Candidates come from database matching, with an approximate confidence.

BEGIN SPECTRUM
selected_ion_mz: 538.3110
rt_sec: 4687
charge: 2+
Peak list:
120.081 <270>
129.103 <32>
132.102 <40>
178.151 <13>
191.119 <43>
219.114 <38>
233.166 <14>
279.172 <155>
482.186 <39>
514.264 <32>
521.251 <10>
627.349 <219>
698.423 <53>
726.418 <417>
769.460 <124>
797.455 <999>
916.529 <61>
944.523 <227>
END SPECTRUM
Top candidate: REVELVAFL, probability 99%
Elemental formula: C50H82N12O14
Error: +0.1 ppm
Cleavages seen: 5 of 8
Protein: 2'-5'-oligoadenylate synthase-like protein (OASL, Q15646)
Protein's organism: Homo sapiens
Measured neutral mass: 1074.607 Da
Order not shown by the fragments: R1-E4
Peak assignments: 132.102 is y1, 279.172 is y2, 514.264 is b4, 627.349 is b5, 726.418 is b6, 797.455 is b7, 944.523 is b8, 698.423 is a6, 769.460 is a7, 916.529 is a8, 191.119 is internal AF-CO, 219.114 is internal AF, 120.081 is immonium F

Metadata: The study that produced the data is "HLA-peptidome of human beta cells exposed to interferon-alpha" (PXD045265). The biological material was derived from Homo sapiens. Immunopeptidomics of the human ECN90 beta-cell line, resting or exposed to interferon-alpha, to see how the cytokine changes the HLA class I peptide repertoire. Only interferon-alpha-treated runs are present in this subset, with biological replicates split into odd and even HPLC fractions. Experimental condition: strain: ECN90 beta-cell line; material: pancreatic beta cells; treatment: interferon-alpha; fraction: even HPLC fractions pool. Data were acquired on peptides that had not been treated with a protease. Analysis was carried out on Q Exactive HF.